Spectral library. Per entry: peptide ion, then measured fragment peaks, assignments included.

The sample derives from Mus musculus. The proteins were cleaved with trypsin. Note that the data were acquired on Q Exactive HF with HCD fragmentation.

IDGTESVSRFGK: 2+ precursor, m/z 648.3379
```
[102.055,10] imm(E)
[104.053,6]
[110.072,27]
[120.081,12] imm(F)
[129.103,30] y1-H2O
[130.086,16] y1-NH3
[131.081,6] int GT-CO
[136.076,11]
[141.065,5] int GT-H2O
[147.113,27] y1
[159.078,10] int GT
[183.113,9]
[186.124,5] y2-H2O
[201.124,28] a2
[204.134,14] y2
[213.086,6]
[213.708,5]
[217.134,4]
[229.118,38] b2
[244.165,16]
[253.092,5]
[253.128,5]
[256.092,10] int DGT-H2O
[261.125,5]
[262.139,6]
[270.107,6]
[274.103,7] int DGT
[283.139,5]
[286.140,18] b3
[341.180,7]
[342.167,4]
[349.171,5]
[351.164,4]
[351.207,8] y3
[369.177,10] b4-H2O
[385.135,13]
[387.188,6] b4
[399.196,6]
[403.145,6] int DGTE
[443.272,8]
[446.239,6] y8-H2O²⁺
[448.234,5] int SRFG
[455.244,7] y8²⁺
[466.240,5]
[472.167,5]
[496.762,5] y9-H2O²⁺
[498.217,8] b5-H2O
[505.767,8] y9²⁺
[507.273,8]
[525.274,17] y10-H2O²⁺
[534.278,80] y10²⁺
[546.770,6] b10²⁺
[556.356,6]
[566.968,11]
[582.787,17] y11-H2O²⁺
[591.268,8]
[591.791,59] y11²⁺
[594.336,56] y5
[605.331,4]
[620.360,7]
[626.332,5]
[630.326,11]
[634.321,5]
[639.330,31] parent-H2O²⁺
[652.348,8]
[655.314,4]
[691.842,5]
[692.343,5]
[693.407,30] y6
[705.843,7]
[706.344,8]
[762.420,5] y7-H2O
[763.411,6] y7-NH3
[780.437,100] y7
[800.406,5]
[811.885,10]
[849.945,6]
[883.905,5]
[891.478,10] y8-H2O
[892.457,6] y8-NH3
[895.451,5]
[909.480,64] y8
[921.430,7]
[935.413,8]
[939.439,5]
[945.463,9] b9
[1010.530,13] y9
[1036.462,6]
[1049.535,8] y10-H2O
[1050.522,4] y10-NH3
[1051.509,4]
[1067.548,53] y10
[1084.496,6]
[1092.523,5]
[1149.561,7] b11
[1164.571,7] y11-H2O
[1165.549,8] y11-NH3
[1167.576,6]
[1182.577,48] y11
[1211.657,10]
```
Estimated confidence: 99%

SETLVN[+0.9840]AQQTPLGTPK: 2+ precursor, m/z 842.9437
```
[101.072,2] imm(Q)
[104.053,9]
[110.072,4]
[128.396,4]
[129.102,9] y1-H2O
[130.086,5] y1-NH3
[147.113,12] y1
[185.165,4] int LV-CO
[187.109,1]
[187.144,13] int TL-CO
[189.087,8] a2
[197.129,4] int TL-H2O
[213.087,2]
[213.161,4] int LV
[215.139,19] int TL
[217.082,30] b2
[226.154,5] y2-H2O
[244.166,39] y2
[246.181,8]
[281.125,4]
[282.109,1]
[290.136,2] a3
[300.119,45] b3-H2O
[314.207,6] int TLV
[318.130,60] b3
[328.187,3] y3-NH3
[345.214,9] y3
[357.122,13]
[361.208,1]
[369.216,5] int TPLG
[372.178,3]
[384.224,8] y4-H2O
[385.208,9] y4-NH3
[387.189,3]
[395.193,4]
[399.187,3]
[402.235,10] y4
[403.219,9] a4
[413.203,49] b4-H2O
[429.237,5] int TLVN[+0.9840]
[431.214,30] b4
[452.252,2]
[456.192,5]
[470.263,3]
[484.278,3]
[485.265,4]
[494.262,3]
[502.288,7] a5
[512.272,12] b5-H2O
[528.232,3]
[530.283,11] b5
[544.236,6]
[585.243,3]
[594.367,7] y6-H2O
[599.274,2]
[609.284,1]
[612.373,48] y6
[617.281,3]
[627.300,5] b6-H2O
[628.324,2]
[632.329,4]
[645.312,4] b6
[665.822,3]
[695.410,3] y7-H2O
[698.342,5] b7-H2O
[713.422,28] y7
[716.348,4] b7
[726.389,1] y14-NH3²⁺
[731.339,3]
[779.405,6]
[823.474,4] y8-H2O
[824.456,10] y8-NH3
[826.401,3] b8-H2O
[908.356,3]
[912.437,5]
[916.456,2]
[934.502,2]
[951.521,4] y9-H2O
[952.517,13] y9-NH3
[969.539,23] y9
[973.473,9]
[1022.561,4] y10-H2O
[1023.563,5] y10-H2O 13C
[1040.574,32] y10
[1073.505,3] b10
[1102.523,7]
[1111.571,3]
[1137.593,11] y11-H2O
[1138.583,13] y11-NH3
[1155.603,100] y11
[1213.555,4]
[1231.556,11]
[1236.660,4] y12-H2O
[1237.650,6] y12-NH3
[1254.671,42] y12
[1330.627,4]
[1367.753,6] y13
[1441.571,8]
[1468.793,3] y14
[1540.647,2]
```
Estimated confidence: 99%

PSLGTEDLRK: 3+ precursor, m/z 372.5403
```
[101.071,4]
[102.055,34] imm(E)
[104.054,6]
[110.072,23]
[112.088,3] imm(R-NH3)
[113.072,3]
[115.087,12]
[120.081,22]
[129.066,4]
[129.102,74] y1-H2O
[130.050,4]
[130.087,56] y1-NH3
[131.082,13]
[136.075,24]
[141.066,5]
[147.113,67] y1
[156.077,3]
[157.097,26] a2
[159.077,9]
[159.113,28]
[167.082,10] b2-H2O
[171.113,5]
[173.129,100]
[173.145,4]
[175.119,5]
[183.114,5]
[185.092,24] b2
[187.108,4]
[189.105,4]
[197.129,4]
[199.181,5]
[201.123,37]
[205.625,4]
[208.653,38] y3²⁺
[214.014,15]
[215.139,13]
[223.109,4]
[226.120,12]
[235.146,3]
[243.135,4]
[253.169,4]
[258.146,9] int SLG
[261.154,3]
[266.166,12] y4²⁺
[280.168,5] b3-H2O
[285.010,29]
[286.010,51]
[286.187,4] y2-NH3
[287.007,22]
[288.204,16]
[298.176,3] b3
[303.215,4] y2
[321.683,5] y5-H2O²⁺
[327.885,9]
[337.189,3] b4-H2O
[341.899,4]
[355.070,36]
[355.199,13] b4
[356.071,85]
[357.067,42]
[363.196,20]
[363.572,3]
[363.704,10]
[381.214,12] y6²⁺
[400.720,14] y7-H2O²⁺
[403.231,6]
[409.724,26] y7²⁺
[416.298,36] y3
[424.734,4]
[438.238,12] b5-H2O
[457.259,6] y8-H2O²⁺
[457.929,15]
[465.774,10]
[466.266,17] y8²⁺
[499.787,10]
[500.780,11] y9-H2O²⁺
[509.780,21] y9²⁺
[515.298,4]
[528.317,3]
[531.326,36] y4
[575.324,4]
[579.290,14]
[586.305,5]
[597.294,9]
[598.845,9]
[599.343,12]
[612.833,5]
[613.338,17]
[615.309,3]
[642.355,6] y5-H2O
[645.324,4]
[660.368,25] y5
[661.384,4]
[672.334,4]
[688.412,14]
[690.345,11]
[761.418,10] y6
[800.430,16] y7-H2O
[817.451,6]
[818.437,81] y7
```
Estimated confidence: 99%